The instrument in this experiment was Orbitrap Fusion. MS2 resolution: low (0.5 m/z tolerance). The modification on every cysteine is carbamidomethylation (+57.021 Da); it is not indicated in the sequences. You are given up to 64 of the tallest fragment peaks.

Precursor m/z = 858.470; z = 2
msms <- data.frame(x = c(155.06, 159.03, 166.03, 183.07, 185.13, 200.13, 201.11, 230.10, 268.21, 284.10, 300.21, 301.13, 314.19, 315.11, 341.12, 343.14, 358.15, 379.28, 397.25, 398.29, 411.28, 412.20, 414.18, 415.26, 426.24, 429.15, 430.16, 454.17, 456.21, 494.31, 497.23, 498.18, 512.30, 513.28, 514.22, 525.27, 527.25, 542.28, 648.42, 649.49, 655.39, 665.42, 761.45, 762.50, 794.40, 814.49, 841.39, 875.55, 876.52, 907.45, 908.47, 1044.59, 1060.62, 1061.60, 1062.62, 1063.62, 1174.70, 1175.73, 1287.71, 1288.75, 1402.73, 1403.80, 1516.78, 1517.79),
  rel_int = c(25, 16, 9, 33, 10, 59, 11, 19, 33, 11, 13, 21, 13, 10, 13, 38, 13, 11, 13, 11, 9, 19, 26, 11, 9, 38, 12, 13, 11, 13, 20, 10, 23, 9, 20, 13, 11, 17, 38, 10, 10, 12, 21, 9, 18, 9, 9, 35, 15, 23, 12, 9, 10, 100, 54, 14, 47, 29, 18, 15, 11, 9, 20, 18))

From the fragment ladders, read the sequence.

The precursor at m/z 858.470 with charge 2+ has a neutral mass of 1714.925 Da.

The y-ion series, read from the C-terminus, with a start of 19.018 (water plus a proton):
y(n) 155.06: +136.04 = an unassigned stretch
y(n) 268.21: +113.15 = L/I
y(n) 397.25: +129.04 = E
y(n) 512.30: +115.05 = D
y(n) 648.42: +136.12 = an unassigned stretch
y(n) 761.45: +113.03 = L/I
y(n) 875.55: +114.10 = N
y(n) 1061.60: +186.05 = W
y(n) 1174.70: +113.10 = L/I
y(n) 1287.71: +113.01 = L/I
y(n) 1402.73: +115.02 = D
y(n) 1516.78: +114.05 = N
Last y -> MH+ (whole peptide): 199.15 = possibly A + K/Q

Series: b; read from: N-terminus; start: a proton (1.007):
b2 200.13: +199.12 = possibly A + K/Q
b3 314.19: +114.06 = N
b4 429.15: +114.96 = D
b5 542.28: +113.13 = L/I
b6 655.39: +113.11 = L/I
b7 841.39: +186.00 = W

Partial sequence: [gap 199.12]NDLLWNL[gap 136.12]DEL[gap 136.04]. Any L could be I.

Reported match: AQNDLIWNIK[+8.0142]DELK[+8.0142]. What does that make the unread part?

The gap of 199.12 is AQ, calculated 199.096.
The gap of 136.12 is K[+8.0142], calculated 136.109.
The gap of 136.04 is K[+8.0142], calculated 136.109.
Total: 1714.922 Da calculated, 1714.925 Da from the precursor.

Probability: 99%
Peak labels:
- 155.06: y1
- 159.03: imm. W
- 183.07: b2-NH3
- 200.13: b2
- 268.21: y2
- 314.19: b3
- 379.28: y3-H2O
- 397.25: y3
- 412.20: b4-NH3
- 429.15: b4
- 430.16: b4 iso1
- 494.31: y4-H2O
- 512.30: y4
- 513.28: y4 iso1
- 514.22: a5
- 525.27: b5-NH3
- 542.28: b5
- 648.42: y5
- 649.49: y5 iso1
- 655.39: b6
- 761.45: y6
- 762.50: y6 iso1
- 841.39: b7
- 875.55: y7
- 876.52: y7 iso1
- 1044.59: y8-NH3
- 1061.60: y8
- 1062.62: y8 iso1
- 1174.70: y9
- 1175.73: y9 iso1
- 1287.71: y10
- 1288.75: y10 iso1
- 1402.73: y11
- 1403.80: y11 iso1
- 1516.78: y12
- 1517.79: y12 iso1